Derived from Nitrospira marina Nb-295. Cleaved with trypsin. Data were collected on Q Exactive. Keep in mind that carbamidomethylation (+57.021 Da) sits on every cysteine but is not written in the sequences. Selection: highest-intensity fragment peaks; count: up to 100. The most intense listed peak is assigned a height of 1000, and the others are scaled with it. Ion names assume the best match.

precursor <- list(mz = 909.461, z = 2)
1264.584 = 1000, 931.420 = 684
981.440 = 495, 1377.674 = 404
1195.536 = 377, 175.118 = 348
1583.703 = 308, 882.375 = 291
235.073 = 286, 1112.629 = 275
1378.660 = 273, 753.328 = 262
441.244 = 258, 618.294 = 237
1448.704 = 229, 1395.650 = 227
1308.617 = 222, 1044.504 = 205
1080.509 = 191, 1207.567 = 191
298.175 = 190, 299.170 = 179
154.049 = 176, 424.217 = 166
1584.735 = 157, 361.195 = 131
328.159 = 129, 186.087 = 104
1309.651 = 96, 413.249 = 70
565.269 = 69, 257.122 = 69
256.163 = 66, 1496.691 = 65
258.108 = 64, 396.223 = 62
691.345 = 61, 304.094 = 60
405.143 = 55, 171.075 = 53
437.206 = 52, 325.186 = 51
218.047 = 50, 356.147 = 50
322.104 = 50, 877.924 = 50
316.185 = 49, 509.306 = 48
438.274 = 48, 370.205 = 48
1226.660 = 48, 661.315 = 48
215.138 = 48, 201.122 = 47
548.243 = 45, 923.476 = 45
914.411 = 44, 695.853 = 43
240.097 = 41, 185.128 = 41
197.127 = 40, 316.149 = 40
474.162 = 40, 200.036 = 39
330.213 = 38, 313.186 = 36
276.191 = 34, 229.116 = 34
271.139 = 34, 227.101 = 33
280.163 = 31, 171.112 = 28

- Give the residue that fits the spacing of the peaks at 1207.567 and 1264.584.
  The distance between the peaks is 57.017, which fits the residue mass of glycine (G), 57.021.

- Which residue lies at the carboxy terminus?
  Arginine, R.

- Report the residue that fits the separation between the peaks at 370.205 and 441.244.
  A difference of 71.039 is observed; it matches alanine (A), residue mass 71.037.

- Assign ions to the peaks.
  y1 +R 175.12; y2 +W 361.20; y4 +QE 618.29; y7 +PTD 931.42; y8 +I 1044.50; y9 +Y 1207.57; y10 +G 1264.58; y11 +I 1377.67; y12 +A 1448.70; b2 +IG 171.11; b3 +Q 299.17; b4 +A 370.21; b5 +A 441.24; b5-NH3 424.22; a5 413.25; internal AI 185.13; internal GQ 186.09; internal QE-H2O 240.10; internal AAI 256.16; internal GQA 257.12; internal QE 258.11; internal QAA 271.14; internal AAIG 313.19; internal GQAA 328.16

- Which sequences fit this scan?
  IGQAAIGYIPTDQEWR (almost certain, 99%)

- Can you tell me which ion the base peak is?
  At m/z 1264.584: y10, corresponding to the last 10 residues (GYIPTDQEWR), charge 1+.

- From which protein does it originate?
  Nitrite oxidoreductase beta subunit (nxrB, U6BKS5), residues 107 to 122.